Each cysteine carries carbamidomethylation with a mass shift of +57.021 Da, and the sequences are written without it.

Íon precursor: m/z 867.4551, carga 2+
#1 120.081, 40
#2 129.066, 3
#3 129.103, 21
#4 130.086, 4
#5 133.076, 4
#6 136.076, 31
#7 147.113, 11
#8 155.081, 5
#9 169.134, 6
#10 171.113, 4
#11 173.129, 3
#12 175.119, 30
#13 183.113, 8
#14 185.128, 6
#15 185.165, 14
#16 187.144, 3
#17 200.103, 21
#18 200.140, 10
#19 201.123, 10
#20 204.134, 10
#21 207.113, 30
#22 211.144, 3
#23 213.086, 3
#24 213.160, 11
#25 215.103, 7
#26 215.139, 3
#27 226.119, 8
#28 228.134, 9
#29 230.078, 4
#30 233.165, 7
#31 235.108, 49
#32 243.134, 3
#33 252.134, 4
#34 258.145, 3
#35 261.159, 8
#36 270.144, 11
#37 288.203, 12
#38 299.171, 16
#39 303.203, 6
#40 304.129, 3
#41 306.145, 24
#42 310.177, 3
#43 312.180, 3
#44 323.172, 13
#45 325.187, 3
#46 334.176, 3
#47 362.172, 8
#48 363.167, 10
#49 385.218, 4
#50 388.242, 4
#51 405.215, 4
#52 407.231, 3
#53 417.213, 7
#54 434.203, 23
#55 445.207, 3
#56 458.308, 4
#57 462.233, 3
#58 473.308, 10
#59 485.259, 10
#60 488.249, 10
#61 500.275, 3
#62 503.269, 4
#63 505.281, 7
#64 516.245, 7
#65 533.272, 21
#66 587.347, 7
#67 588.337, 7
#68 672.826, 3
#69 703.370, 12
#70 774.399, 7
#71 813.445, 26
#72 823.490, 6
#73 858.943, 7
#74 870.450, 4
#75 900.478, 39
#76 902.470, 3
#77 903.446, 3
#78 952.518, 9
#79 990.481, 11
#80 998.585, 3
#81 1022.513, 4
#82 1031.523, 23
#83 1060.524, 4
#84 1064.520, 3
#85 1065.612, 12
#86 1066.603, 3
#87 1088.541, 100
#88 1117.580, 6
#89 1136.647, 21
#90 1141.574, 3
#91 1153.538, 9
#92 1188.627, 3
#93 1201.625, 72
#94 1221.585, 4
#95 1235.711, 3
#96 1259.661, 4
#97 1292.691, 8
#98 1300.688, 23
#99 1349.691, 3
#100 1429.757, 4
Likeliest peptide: AYAQVIGMSPEEAVLR (prob. 0.90)
Elemental formula: C76H124N20O24S; Calculated mass: 1732.8818 Da; Precursor mass error: +8.0 ppm; Matched intensity: 58%; Backbone bonds with an ion: 12 of 15; Measured neutral mass: 1732.896 Da; Order taken from the database: A1-Y2, P10-E11, A13-V14
Peak annotations:
* 175.119 = y1
* 288.203 = y2
* 458.308 = y4
* 587.347 = y5
* 813.445 = y7
* 900.478 = y8
* 1031.523 = y9
* 1088.541 = y10
* 1201.625 = y11
* 1300.688 = y12
* 235.108 = b2
* 306.145 = b3
* 434.203 = b4
* 533.272 = b5
* 703.370 = b7
* 516.245 = b5-NH3
* 903.446 = b9-H2O
* 207.113 = a2
* 171.113 = internal IG
* 185.165 = internal VI-CO
* 200.103 = internal AQ
* 200.140 = internal QV-CO
* 213.160 = internal VI
* 228.134 = internal QV
* 299.171 = internal AQV
* 363.167 = internal YAQ
* 462.233 = internal YAQV
* 136.076 = Y immonium

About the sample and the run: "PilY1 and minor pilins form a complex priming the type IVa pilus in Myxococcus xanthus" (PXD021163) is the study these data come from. Origin (species): Myxococcus xanthus DK 1622. Sample details: strain: DK1622 derivative. The proteins underwent trypsin digestion. Recorded on Q Exactive.